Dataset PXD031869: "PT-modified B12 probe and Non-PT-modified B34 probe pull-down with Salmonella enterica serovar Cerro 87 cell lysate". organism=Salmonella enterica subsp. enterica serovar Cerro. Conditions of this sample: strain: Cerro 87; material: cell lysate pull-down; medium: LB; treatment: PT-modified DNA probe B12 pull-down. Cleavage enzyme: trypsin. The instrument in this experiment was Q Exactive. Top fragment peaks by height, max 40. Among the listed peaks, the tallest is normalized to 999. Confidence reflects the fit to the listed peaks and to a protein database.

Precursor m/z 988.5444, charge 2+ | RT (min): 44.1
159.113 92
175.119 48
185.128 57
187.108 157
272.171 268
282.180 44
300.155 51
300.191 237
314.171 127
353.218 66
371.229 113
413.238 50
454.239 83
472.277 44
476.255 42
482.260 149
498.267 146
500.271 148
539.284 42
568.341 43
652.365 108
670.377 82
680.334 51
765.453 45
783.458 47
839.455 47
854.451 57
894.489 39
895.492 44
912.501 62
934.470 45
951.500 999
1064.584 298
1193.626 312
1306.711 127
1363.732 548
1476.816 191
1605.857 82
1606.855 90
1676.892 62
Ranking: {"SVLAELGLELPGGNKPEPR": "high"}
Modifications: none; Mass error: +0.2 ppm; Bond coverage: 13 of 18; From protein: Ribonuclease R (rnr, A0A2T9QDE6); Protein positions: 499-517; Species: Salmonella enterica; Neutral mass: 1975.074 Da; Order not fixed by the main ion series: S1-V2, G12-K15, P16-E17
Identified fragments: 175.119 y1; 272.171 y2; 498.267 y4; 854.451 y8; 951.500 y9; 476.255 y9^2; 1064.584 y10; 1193.626 y11; 1306.711 y12; 1363.732 y13; 1476.816 y14; 1605.857 y15; 1676.892 y16; 895.492 y17^2; 187.108 b2; 300.191 b3; 371.229 b4; 500.271 b5; 670.377 b7; 783.458 b8; 912.501 b9; 934.470 y9-NH3; 282.180 b3-H2O; 353.218 b4-H2O; 482.260 b5-H2O; 652.365 b7-H2O; 765.453 b8-H2O; 894.489 b9-H2O; 159.113 a2; 472.277 a5; 185.128 int LA; 300.155 int ELG; 314.171 int LAE; 413.238 int VLAE; 454.239 int PGGNK; 1606.855 y15 M+1